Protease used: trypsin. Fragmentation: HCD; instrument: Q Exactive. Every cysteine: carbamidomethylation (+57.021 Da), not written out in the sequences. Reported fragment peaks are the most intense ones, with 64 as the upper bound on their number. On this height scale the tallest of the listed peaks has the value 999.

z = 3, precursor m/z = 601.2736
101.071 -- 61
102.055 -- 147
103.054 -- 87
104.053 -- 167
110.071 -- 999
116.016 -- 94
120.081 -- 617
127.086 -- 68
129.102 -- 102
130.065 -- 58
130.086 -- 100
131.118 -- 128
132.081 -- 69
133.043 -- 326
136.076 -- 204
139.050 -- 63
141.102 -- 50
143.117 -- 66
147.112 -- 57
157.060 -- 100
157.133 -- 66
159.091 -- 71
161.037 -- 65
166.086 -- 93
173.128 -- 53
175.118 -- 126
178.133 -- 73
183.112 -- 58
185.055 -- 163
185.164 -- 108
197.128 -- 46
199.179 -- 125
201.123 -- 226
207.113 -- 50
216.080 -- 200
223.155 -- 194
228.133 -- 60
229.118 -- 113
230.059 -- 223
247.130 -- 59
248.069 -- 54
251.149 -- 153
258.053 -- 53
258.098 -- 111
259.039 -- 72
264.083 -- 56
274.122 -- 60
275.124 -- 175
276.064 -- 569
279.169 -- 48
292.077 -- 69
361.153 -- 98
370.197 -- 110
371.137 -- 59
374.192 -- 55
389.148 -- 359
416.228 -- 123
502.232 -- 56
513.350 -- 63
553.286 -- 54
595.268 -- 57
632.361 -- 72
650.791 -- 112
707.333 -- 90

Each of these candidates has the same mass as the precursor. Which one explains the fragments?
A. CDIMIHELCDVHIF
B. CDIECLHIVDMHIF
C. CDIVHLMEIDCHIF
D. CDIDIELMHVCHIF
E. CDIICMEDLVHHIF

Answer: E

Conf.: high
Peak labels: 102.055 -> imm(E), 104.053 -> imm(M), 110.071 -> imm(H), 120.081 -> imm(F), 133.043 -> a(1), 166.086 -> y(1), 201.123 -> int. DI-CO, 223.155 -> int. HI-CO, 229.118 -> int. DI, 247.130 -> int. HH-CO, 248.069 -> a(2), 251.149 -> int. HI, 258.053 -> b(2)-H2O, 264.083 -> int. CM-CO, 274.122 -> int. IC, 275.124 -> int. HH, 276.064 -> b(2), 279.169 -> y(2), 292.077 -> int. CM, 361.153 -> a(3), 371.137 -> b(3)-H2O, 374.192 -> int. VHH, 389.148 -> b(3), 416.228 -> y(3), 502.232 -> b(4), 553.286 -> y(4), 595.268 -> precursor-H2O 3+, 650.791 -> y(10) 2+, 707.333 -> y(11) 2+